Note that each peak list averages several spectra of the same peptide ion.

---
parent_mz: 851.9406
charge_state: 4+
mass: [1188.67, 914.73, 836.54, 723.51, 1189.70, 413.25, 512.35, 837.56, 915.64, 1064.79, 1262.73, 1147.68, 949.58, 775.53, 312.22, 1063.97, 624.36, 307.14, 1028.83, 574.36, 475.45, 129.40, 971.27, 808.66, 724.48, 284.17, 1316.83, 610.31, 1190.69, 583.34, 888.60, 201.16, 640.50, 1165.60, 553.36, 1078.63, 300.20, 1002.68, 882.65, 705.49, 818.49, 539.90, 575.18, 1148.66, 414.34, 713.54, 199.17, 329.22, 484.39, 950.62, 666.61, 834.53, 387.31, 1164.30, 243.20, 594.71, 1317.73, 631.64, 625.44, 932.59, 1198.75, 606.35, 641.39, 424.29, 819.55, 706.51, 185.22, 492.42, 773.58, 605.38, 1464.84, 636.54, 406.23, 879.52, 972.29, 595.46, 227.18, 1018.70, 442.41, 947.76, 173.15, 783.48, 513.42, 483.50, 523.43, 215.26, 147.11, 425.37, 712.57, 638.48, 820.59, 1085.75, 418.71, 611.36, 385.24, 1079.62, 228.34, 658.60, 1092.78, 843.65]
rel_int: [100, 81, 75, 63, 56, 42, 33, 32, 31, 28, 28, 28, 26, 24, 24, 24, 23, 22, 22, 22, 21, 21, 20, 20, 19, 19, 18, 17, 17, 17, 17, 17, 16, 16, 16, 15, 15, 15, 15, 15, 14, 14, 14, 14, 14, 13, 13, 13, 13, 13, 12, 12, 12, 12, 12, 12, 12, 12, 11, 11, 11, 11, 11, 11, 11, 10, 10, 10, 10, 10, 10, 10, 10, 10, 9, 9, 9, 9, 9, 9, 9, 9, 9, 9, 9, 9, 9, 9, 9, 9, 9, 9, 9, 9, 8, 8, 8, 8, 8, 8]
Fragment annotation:
147.11 y1
307.14 y2
406.23 y3
553.36 y4
879.52 y7
1188.67 y10
1316.83 y11
808.66 y14^2
914.73 y16^2
971.27 y17^2
1028.83 y18^2
1164.30 y21^2
201.16 b2
624.36 b6
723.51 b7
836.54 b8
949.58 b9
475.45 b9^2
1078.63 b10
539.90 b10^2
1165.60 b11
583.34 b11^2
1464.84 b14
606.35 b6-18
818.49 b8-18
932.59 b9-17
1147.68 b11-18
173.15 a2
625.44 b6 iso1
724.48 b7 iso1
837.56 b8 iso1
950.62 b9 iso1
1079.62 b10 iso1
1189.70 y10 iso1
1317.73 y11 iso1
Putative IDs:
1) EAHTNAVILESLADIPDAEVKPPDNVLFVC(+57.02)K: 99%
Bond coverage: 18 of 30

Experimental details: Organism(s): Zea mays. The fragments were produced by HCD. Fragment masses are of low resolution, good to about 0.5 m/z.